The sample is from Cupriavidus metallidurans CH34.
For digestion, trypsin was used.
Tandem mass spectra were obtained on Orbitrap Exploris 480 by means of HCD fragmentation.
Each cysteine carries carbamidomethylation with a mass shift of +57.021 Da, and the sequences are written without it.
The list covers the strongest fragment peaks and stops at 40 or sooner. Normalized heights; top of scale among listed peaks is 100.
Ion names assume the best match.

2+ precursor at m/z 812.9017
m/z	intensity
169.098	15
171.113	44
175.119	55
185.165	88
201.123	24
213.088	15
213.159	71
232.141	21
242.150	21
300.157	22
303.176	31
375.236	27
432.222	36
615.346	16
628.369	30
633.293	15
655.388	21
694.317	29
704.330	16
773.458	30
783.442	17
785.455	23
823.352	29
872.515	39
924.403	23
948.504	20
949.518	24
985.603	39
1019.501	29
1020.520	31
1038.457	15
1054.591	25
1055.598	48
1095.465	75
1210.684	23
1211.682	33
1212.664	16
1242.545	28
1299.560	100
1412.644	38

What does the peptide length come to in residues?
A total of 15 residues.

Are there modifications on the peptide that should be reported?
The answer is no.

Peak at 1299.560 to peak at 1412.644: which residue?
It works out to 113.084, which fits leucine or isoleucine (L/I) (residue mass 113.084).

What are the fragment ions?
175.119 [y1], 185.165 [a2], 213.159 [b2], 232.141 [y2], 432.222 [y4], 694.317 [y6], 823.352 [y7], 924.403 [y8], 1038.457 [y9], 1095.465 [y10], 1242.545 [y11], 1299.560 [y12], 1412.644 [y13]

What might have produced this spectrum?
* VIIGFGNTEFDAEGR: 0.99
Likely co-fragmented peptide: AVELGVSAIQPLQAAR (2+, m/z 811.97): 171.113 [b2], 300.157 [b3], 655.388 [y6], 783.442 [y7], 1210.684 [y12]